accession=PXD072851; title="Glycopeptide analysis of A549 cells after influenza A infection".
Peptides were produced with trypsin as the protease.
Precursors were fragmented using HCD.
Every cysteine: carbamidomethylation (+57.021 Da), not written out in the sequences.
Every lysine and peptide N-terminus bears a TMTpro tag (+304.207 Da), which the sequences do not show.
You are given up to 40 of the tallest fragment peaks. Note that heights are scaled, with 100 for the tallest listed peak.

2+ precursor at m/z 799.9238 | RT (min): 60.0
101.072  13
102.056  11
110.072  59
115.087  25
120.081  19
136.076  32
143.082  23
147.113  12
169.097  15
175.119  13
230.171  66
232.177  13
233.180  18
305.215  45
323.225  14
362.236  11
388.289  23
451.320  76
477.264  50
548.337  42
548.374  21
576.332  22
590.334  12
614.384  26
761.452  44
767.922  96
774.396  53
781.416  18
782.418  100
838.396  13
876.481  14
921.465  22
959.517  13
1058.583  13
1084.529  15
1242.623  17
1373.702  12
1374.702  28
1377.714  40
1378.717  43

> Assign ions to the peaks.
precursor-CH4SO(2+) = 767.92; y1 = 451.32; b5-CH4SO = 774.40; b2 = 477.26; tag ion = 305.22; y3 = 761.45; a3 = 548.34; immonium Y = 136.08; y2 = 614.38; b3 = 576.33; b6-CH4SO = 921.47; immonium F = 120.08; b7-CH4SO = 1084.53; y4 = 876.48; y6-CH4SO = 1058.58; b5 = 838.40; y5-CH4SO = 959.52; b1 = 362.24

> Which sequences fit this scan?
GDVM[Oxidation]DFYK
Conf.: 99%
Other possibilities: none found

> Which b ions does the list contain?
b1, b2, b3 and b5.

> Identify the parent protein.
Glucocorticoid receptor (NR3C1, P04150, Homo sapiens), residues 24 to 31.

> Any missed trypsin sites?
There are none.